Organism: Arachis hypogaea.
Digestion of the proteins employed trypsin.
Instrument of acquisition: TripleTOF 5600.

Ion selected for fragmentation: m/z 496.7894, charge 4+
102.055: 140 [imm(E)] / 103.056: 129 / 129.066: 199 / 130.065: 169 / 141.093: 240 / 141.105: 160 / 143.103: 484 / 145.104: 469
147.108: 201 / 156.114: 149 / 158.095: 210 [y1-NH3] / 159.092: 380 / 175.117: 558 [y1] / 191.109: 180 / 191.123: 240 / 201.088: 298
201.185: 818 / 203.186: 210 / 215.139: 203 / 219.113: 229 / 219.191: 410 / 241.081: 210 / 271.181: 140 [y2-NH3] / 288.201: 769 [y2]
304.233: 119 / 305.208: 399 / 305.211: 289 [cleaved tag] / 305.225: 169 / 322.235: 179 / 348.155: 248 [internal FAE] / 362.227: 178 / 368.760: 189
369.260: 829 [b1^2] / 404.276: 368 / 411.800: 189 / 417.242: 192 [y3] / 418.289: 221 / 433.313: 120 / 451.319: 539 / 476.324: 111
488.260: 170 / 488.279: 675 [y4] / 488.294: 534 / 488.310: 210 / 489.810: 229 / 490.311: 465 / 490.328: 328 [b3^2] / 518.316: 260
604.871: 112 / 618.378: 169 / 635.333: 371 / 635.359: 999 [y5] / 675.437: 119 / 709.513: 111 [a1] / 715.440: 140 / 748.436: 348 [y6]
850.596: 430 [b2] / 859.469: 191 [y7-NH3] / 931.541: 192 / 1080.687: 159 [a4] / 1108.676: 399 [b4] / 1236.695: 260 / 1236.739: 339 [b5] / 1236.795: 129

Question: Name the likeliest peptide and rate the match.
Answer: [iTRAQ8plex]-K[iTRAQ8plex]LEEQLFAEIR
Match confidence: confident

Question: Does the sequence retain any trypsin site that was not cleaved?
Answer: Count: 1. Location: after K1.